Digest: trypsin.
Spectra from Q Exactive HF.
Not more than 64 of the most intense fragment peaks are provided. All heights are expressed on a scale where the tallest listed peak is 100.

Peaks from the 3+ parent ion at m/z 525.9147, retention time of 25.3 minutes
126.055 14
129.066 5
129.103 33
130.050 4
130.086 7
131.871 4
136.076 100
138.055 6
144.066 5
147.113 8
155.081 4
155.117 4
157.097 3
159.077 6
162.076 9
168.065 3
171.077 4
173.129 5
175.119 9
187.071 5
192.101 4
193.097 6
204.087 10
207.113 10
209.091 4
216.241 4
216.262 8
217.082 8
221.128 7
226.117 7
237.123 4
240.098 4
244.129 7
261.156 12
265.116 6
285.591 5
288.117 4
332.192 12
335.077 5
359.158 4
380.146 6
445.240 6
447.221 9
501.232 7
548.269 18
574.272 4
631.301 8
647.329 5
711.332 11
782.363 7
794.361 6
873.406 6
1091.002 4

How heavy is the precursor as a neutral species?
1574.722 Da, i.e. (m/z − 1.00728) × 3.

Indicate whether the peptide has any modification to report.
No, none to report.

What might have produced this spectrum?
KTGSAEGYAYTDANK (0.99)

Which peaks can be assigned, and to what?
136.076 imm. Y, 129.103 y1-H2O, 548.269 y5, 261.156 y2, 332.192 y3, 711.332 y6, 447.221 y4, 631.301 b7, 217.082 int(TD), 147.113 y1, 130.086 y1-NH3, 244.129 y2-NH3, 782.363 y7, 794.361 b8, 159.077 int(TG), 445.240 b5, 265.116 int(YT), 380.146 int(YTD), 187.071 int(EG), 237.123 int(YT-CO), 574.272 b6, 288.117 int(SAE)

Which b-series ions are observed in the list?
b5, b6, b7 and b8.

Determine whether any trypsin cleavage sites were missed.
Cleavage did not occur after K1; the total is 1.

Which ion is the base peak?
m/z 136.076 is assigned as imm. Y, that is, the immonium ion of tyrosine.